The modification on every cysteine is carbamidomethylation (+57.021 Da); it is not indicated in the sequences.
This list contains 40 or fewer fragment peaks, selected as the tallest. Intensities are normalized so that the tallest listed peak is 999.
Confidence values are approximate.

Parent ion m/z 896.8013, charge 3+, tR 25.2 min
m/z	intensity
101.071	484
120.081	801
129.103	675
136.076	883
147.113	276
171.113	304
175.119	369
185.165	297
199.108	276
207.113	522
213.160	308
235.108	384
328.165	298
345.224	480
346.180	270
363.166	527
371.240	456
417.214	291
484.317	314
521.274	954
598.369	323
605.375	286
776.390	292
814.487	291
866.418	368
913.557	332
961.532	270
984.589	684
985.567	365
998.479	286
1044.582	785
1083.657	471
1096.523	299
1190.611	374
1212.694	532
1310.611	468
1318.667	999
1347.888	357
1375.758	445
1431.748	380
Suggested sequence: EAQQAVEEIVAFSELGEFINLPVR [90%]
Modifications: none | Elemental formula: C121H190N30O39 | Matched intensity: 20% | Backbone bonds with an ion: 5 of 23 | Neutral mass: 2687.382 Da | Stretches of unproven order: E1-I9, V10-L15, G16-I19, N20-L21, P22-V23
Identified fragments:
ion	m/z
y_1+	175.119
y_3+	371.240
y_5+	598.369
y_9+	1044.582
b_9+	998.479
imm. Q	101.071
imm. F	120.081
Further peaks fit a co-eluting peptide: SFQIGADNGEAVMLTLK, charge 2, m/z 897.46; its peaks: y_1+ 147.113, b_2+ 235.108, b_3+ 363.166, y_9+ 961.532, y_11+ 1190.611, y_13+ 1318.667, y_14+ 1431.748

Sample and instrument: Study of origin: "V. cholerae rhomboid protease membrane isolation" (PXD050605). Sampled organism(s): Vibrio cholerae O1 biovar El Tor str. N16961. Conditions of this sample: strain: N16961; material: membrane fraction; fraction: gel band 10. The digesting enzyme was trypsin. Instrument: Orbitrap Fusion Lumos.